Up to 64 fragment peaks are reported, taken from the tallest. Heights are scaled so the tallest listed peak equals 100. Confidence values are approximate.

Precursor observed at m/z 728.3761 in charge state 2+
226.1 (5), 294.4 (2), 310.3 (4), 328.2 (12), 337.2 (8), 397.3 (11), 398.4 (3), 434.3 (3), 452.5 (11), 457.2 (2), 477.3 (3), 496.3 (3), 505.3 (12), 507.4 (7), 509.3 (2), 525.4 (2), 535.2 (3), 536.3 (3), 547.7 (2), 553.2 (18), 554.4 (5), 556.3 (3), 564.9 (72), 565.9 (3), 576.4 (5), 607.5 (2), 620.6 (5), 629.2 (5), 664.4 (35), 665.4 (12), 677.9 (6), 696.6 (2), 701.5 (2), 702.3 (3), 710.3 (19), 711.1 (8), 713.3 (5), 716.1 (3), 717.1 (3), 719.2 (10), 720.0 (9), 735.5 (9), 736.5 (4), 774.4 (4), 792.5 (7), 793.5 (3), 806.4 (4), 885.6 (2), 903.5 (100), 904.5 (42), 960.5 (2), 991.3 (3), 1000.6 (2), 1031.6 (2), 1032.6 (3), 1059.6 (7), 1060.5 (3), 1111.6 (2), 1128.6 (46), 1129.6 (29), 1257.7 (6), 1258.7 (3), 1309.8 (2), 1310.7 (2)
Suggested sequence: TPEPQPAAPAVSYK 99%
Mods: none | Calculated mass: 1454.7405 Da | Mass error: -2.0 ppm | Intensity explained: 73% | Bond coverage: 10 of 13 | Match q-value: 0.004 | Neutral mass: 1454.738 Da | Peptide ends: one end was not made by the enzyme | Stretches of unproven order: P4-Q5, P9-A10, S12-Y13
Fragment assignments:
226.1 5 ?
294.4 2 ?
310.3 4 ?
328.2 12 b3+
337.2 8 ?
397.3 11 y3+
398.4 3 y3+ isotope
434.3 3 ?
452.5 11 y9++
457.2 2 ?
477.3 3 ?
496.3 3 y4+
505.3 12 ?
507.4 7 ?
509.3 2 ?
525.4 2 a5+
535.2 3 b5-H2O+
536.3 3 b5-NH3+
547.7 2 ?
553.2 18 b5+
554.4 5 b5+ isotope
556.3 3 ?
564.9 72 y11++
565.9 3 ?
576.4 5 ?
607.5 2 ?
620.6 5 ?
629.2 5 ?
664.4 35 y6+
665.4 12 y6+ isotope
677.9 6 y13++
696.6 2 ?
701.5 2 ?
702.3 3 ?
710.3 19 ?
711.1 8 ?
713.3 5 ?
716.1 3 ?
717.1 3 ?
719.2 10 p-H2O++
720.0 9 ?
735.5 9 y7+
736.5 4 y7+ isotope
774.4 4 b8-H2O+
792.5 7 b8+
793.5 3 b8+ isotope
806.4 4 y8+
885.6 2 y9-H2O+
903.5 100 y9+
904.5 42 y9+ isotope
960.5 2 b10+
991.3 3 ?
1000.6 2 ?
1031.6 2 ?
1032.6 3 ?
1059.6 7 b11+
1060.5 3 b11+ isotope
1111.6 2 y11-NH3+
1128.6 46 y11+
1129.6 29 ?
1257.7 6 y12+
1258.7 3 y12+ isotope
1309.8 2 b13+
1310.7 2 b13+ isotope

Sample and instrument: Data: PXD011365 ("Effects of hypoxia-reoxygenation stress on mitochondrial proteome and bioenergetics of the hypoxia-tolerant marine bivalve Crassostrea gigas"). Species sampled: Magallana gigas. The sample: material: gill mitochondria; extract: phosphoprotein-enriched mitochondrial proteins. Cleavage enzyme: trypsin. Tandem mass spectra were obtained by CID. Fragment m/z values are accurate only to about 0.5.